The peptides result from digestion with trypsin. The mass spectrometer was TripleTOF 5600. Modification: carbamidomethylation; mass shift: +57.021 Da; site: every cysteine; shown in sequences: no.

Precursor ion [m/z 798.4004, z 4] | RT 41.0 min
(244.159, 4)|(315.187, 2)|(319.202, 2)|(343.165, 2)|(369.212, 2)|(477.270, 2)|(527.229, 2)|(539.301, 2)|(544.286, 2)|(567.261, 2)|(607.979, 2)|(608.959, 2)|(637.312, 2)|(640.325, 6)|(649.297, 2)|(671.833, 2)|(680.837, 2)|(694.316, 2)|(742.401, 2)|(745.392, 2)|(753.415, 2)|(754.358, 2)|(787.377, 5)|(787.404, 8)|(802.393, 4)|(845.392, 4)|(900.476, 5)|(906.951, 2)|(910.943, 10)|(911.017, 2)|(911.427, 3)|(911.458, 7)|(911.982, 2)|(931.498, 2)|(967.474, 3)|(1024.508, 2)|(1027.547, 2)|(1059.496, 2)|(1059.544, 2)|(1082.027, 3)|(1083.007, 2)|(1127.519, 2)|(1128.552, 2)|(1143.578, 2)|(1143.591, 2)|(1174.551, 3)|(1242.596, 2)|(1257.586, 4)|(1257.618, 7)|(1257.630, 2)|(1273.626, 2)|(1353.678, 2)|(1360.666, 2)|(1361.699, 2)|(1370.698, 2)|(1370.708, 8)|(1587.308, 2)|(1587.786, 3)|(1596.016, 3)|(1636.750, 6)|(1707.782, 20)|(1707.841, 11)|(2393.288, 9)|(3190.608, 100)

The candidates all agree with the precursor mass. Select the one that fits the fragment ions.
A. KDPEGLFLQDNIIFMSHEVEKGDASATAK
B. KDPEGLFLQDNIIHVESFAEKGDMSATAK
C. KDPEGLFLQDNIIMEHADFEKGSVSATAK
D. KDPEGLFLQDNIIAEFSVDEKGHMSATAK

Option: D; peptide: KDPEGLFLQDNIIAEFSVDEKGHMSATAK.

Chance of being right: 99%
Ions assigned:
y_3: 319.202
internal DNI: 343.165
y_5: 477.270
y_12(2+): 637.312
b_6: 640.325
y_13-H2O(2+): 671.833
y_13(2+): 680.837
b_13(2+): 742.401
y_14(2+): 754.358
b_7: 787.404
y_8: 802.393
y_16-H2O(2+): 845.392
b_8: 900.476
b_16-H2O(2+): 906.951
y_17(2+): 910.943
y_18(2+): 967.474
y_19(2+): 1024.508
y_10: 1059.544
y_20(2+): 1082.027
b_10: 1143.578
y_11: 1174.551
b_11: 1257.618
y_12: 1273.626
b_12-NH3: 1353.678
y_13: 1360.666
b_12: 1370.698
y_15: 1636.750
y_16: 1707.782